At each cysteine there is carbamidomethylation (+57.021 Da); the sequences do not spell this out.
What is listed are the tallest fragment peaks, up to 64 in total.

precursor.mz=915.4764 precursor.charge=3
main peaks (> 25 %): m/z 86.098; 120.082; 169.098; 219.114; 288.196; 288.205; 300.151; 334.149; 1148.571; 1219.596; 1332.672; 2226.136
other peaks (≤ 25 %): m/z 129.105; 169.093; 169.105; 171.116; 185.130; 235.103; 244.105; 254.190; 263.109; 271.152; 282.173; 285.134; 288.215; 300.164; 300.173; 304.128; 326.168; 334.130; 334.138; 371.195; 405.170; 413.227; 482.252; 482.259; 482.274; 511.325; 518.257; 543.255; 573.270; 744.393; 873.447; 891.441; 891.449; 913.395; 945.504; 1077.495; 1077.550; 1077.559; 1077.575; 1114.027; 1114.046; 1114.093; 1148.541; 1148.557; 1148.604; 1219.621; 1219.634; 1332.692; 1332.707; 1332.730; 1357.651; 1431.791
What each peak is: 288.205 (y2) | 744.393 (y6) | 891.449 (y7) | 1077.550 (y9) | 1148.571 (y10) | 1219.621 (y11) | 1332.707 (y12) | 1431.791 (y13) | 873.447 (y17++) | 1114.093 (y22++) | 185.130 (b2) | 300.151 (b3) | 518.257 (b5) | 334.138 (internal ADF) | 371.195 (internal IEAG) | 482.259 (internal PAIEA) | 86.098 (imm L/I) | 120.082 (imm F)
Sequences that fit: {"LADFAPAIEAGADAVLAASVFHFGDLR": "good, 90%"}
Mods: none
Elemental formula: C126H190N32O37
Calculated monoisotopic mass: 2743.3970 Da
Precursor mass error: +3.8 ppm
Matched intensity: 36%
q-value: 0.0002
Organism: Streptomyces globisporus
Stretches of unproven order: L1-A2, F4-A5, P6-A10, G11-A14, S19-V20, H22-D25, L26-R27

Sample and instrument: Sample: Streptomyces globisporus. Mycelium sonicated in ammonium bicarbonate, TCA/acetone precipitation, DTT reduction, iodoacetamide alkylation, trypsin/LysC digestion; microflow C18 LC (90 min gradient) on a TripleTOF 5600, positive ESI, data-dependent acquisition. Proteins were cut into peptides with trypsin. Measurements were performed with TripleTOF 5600 as the instrument.